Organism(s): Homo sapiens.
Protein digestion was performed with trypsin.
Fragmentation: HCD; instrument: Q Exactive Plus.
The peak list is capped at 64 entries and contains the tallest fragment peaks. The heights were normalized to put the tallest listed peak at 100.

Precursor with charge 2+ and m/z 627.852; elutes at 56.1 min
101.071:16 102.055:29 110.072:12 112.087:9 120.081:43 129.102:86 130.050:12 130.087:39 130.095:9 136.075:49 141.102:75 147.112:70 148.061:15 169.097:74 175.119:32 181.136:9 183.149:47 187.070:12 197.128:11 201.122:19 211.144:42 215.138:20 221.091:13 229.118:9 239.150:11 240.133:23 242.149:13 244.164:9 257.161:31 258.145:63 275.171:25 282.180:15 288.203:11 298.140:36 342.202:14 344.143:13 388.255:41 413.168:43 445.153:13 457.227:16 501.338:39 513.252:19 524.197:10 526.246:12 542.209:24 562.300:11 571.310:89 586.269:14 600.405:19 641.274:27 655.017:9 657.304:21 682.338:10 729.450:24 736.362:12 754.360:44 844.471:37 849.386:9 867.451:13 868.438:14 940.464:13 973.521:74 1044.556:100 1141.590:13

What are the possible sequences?
LPAEDEVLLQK
Confidence: 99%

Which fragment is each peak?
{"imm. Q": 101.07, "imm. E": 102.06, "y1-H2O": 129.10, "y1-NH3": 130.09, "internal PA-CO": 141.10, "y1": 147.11, "internal PA": 169.10, "a2": 183.15, "internal EV-CO": 201.12, "b2": 211.14, "internal EV": 229.12, "internal LQ": 242.15, "y2-H2O": 257.16, "y2-NH3": 258.15, "y2": 275.17, "b3": 282.18, "internal PAE": 298.14, "internal EVL": 342.20, "internal DEV": 344.14, "y3": 388.26, "internal PAED": 413.17, "internal AEDE": 445.15, "internal DEVL": 457.23, "y4": 501.34, "b5": 526.25, "internal PAEDE": 542.21, "y10-H2O 2+": 562.30, "y10 2+": 571.31, "y5": 600.41, "internal PAEDEV": 641.27, "y6": 729.45, "b7": 754.36, "y7": 844.47, "b8": 867.45, "y8": 973.52, "y9": 1044.56}